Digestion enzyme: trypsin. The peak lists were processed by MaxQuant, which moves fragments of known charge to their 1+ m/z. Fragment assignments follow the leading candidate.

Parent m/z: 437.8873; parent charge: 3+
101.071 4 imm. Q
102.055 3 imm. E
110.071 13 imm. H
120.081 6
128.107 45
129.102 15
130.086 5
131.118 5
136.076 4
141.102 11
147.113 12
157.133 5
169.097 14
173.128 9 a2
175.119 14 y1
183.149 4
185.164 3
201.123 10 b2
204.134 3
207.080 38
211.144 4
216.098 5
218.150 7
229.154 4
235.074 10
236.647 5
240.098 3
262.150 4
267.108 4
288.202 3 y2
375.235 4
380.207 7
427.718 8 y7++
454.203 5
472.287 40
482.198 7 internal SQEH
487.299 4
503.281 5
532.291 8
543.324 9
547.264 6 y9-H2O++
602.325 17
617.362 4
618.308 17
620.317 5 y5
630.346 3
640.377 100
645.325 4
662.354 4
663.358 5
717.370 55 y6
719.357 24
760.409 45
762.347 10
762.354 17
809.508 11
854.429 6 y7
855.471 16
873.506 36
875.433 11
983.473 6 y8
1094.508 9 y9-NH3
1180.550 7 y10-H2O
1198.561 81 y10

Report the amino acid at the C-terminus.
Arginine, R.

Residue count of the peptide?
The peptide is 11 residues long.

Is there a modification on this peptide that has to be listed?
Yes. Modification entry: carbamidomethylation on C9.

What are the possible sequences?
  ISQEHPTAC(cam)LR - confident

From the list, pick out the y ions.
y1, y2, y5, y6, y7, y8 and y10.

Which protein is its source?
HECT-type E3 ubiquitin transferase (LOC104222160, A0A1U7WBQ1, Nicotiana sylvestris), residues 310 to 320; it is shared, with other genes numbering 3.

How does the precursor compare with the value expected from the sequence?
Theoretical m/z = 437.8873, thus error = 0.0 ppm.